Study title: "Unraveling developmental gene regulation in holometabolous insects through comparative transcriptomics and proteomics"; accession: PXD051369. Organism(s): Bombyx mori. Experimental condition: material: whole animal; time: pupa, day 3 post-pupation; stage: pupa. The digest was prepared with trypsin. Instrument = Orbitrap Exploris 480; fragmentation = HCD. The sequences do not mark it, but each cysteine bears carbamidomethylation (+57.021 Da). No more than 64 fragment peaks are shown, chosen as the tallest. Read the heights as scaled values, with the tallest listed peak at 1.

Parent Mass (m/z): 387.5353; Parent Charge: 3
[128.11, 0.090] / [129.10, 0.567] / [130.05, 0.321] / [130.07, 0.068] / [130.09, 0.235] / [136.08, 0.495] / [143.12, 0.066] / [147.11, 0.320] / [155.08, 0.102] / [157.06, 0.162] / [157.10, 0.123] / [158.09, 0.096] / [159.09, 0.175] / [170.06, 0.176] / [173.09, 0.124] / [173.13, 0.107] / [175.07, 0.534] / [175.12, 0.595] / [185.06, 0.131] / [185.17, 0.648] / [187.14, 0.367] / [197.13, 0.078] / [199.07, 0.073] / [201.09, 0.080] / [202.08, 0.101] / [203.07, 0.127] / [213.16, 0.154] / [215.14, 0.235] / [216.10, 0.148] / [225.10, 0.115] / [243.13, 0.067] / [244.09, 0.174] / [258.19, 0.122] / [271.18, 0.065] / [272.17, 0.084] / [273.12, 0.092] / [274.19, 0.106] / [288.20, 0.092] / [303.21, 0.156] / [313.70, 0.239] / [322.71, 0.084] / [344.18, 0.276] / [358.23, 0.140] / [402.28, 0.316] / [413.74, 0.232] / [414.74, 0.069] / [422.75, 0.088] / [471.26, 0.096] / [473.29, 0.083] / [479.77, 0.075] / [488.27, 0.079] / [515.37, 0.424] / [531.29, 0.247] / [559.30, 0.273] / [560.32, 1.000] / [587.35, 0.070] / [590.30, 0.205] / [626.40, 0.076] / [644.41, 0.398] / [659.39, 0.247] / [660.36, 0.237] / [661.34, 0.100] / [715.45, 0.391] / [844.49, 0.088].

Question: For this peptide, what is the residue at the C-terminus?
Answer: Lysine, symbol K.

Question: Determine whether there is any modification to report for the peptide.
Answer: No modifications to list.

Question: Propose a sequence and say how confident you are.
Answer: DSNEAELVRK
Reliability: high

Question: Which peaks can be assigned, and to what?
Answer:
- 147.11: y1
- 303.21: y2
- 402.28: y3
- 515.37: y4
- 258.19: y4^2+
- 644.41: y5
- 322.71: y5^2+
- 715.45: y6
- 358.23: y6^2+
- 844.49: y7
- 422.75: y7^2+
- 479.77: y8^2+
- 203.07: b2
- 129.10: y1-H2O
- 130.09: y1-NH3
- 626.40: y5-H2O
- 313.70: y5-H2O^2+
- 413.74: y7-H2O^2+
- 471.26: y8-NH3^2+
- 185.06: b2-H2O
- 175.07: a2

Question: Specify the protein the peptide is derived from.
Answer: Sorbitol dehydrogenase (BmSDH-2, Q1ET59), residues 223 to 232; it is shared, with other genes numbering 2.

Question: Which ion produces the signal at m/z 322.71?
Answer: m/z 322.71 corresponds to y5^2+, i.e. the last 5 residues (ELVRK), charge 2+.

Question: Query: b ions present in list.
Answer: b2.